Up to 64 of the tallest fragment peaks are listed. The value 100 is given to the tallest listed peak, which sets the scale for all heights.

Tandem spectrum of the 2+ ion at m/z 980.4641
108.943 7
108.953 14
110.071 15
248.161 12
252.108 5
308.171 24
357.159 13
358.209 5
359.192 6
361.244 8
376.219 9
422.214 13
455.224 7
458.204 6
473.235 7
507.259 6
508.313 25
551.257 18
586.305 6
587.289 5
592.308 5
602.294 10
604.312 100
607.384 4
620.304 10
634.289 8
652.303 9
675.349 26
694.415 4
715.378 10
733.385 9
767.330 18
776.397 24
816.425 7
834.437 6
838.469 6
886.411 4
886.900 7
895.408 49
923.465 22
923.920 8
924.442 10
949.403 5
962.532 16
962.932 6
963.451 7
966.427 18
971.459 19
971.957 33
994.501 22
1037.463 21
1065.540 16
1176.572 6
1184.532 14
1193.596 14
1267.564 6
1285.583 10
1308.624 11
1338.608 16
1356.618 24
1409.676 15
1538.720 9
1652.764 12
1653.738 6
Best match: LGHNETDQAAFTAPMQTK
Confidence: secure
Runners-up: -
PTMs: none
Intensity explained: 73%
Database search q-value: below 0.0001
Protein match: oxoglutarate dehydrogenase (succinyl-transferring) (Amuc_1693, B2UM67)
Organism: Akkermansia muciniphila
Precursor neutral mass: 1958.914 Da
Residues the ladder does not order: G2-H3, T17-K18
Annotated peaks: imm. H = 110.07 | y2 = 248.16 | int. HN = 252.11 | b3 = 308.17 | int. PMQ = 357.16 | y3-H2O = 358.21 | y3-NH3 = 359.19 | y3 = 376.22 | b4 = 422.21 | int. PMQT = 458.20 | y4 = 507.26 | b5 = 551.26 | y5-H2O = 586.31 | y5-NH3 = 587.29 | y5 = 604.31 | b6-H2O = 634.29 | b6 = 652.30 | y6 = 675.35 | b7 = 767.33 | y7 = 776.40 | y16-H2O++ = 886.41 | y16-NH3++ = 886.90 | y8 = 923.47 | y17++ = 923.92 | b9-NH3 = 949.40 | b9 = 966.43 | prec-H2O++ = 971.46 | prec-NH3++ = 971.96 | y9 = 994.50 | b10 = 1037.46 | y10 = 1065.54 | y11-NH3 = 1176.57 | b11 = 1184.53 | y11 = 1193.60 | b12-H2O = 1267.56 | b12 = 1285.58 | y12 = 1308.62 | b13-H2O = 1338.61 | b13 = 1356.62 | y13 = 1409.68 | y14 = 1538.72 | y15 = 1652.76

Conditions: The specimen is from Akkermansia muciniphila ATCC BAA-835. The sample: strain: MucT (ATCC BAA-835); material: cells; medium: basal medium; treatment: vehicle control; time: 21 h. The digesting enzyme was trypsin. The peptide ions were fragmented by HCD; the mass spectrometer was Orbitrap Exploris 480.